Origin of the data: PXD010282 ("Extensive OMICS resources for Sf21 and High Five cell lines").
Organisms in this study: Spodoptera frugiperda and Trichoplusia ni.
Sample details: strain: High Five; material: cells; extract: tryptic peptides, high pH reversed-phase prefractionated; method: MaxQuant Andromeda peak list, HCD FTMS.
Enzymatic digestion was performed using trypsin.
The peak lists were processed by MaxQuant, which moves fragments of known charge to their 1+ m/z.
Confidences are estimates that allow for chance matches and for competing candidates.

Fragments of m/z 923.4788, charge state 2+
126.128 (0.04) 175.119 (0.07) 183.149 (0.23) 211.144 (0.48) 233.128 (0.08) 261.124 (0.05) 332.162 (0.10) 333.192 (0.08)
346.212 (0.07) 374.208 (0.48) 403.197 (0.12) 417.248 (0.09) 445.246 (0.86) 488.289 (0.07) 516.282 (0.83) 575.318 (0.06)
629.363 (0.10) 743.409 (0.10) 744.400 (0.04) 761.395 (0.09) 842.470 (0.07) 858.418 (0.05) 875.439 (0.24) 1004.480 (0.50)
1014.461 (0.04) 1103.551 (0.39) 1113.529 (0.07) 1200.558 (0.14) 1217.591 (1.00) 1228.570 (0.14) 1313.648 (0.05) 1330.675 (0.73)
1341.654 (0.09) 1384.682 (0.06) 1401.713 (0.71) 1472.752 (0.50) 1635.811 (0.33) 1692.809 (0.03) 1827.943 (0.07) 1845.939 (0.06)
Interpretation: none found
Neutral mass: 1844.943 Da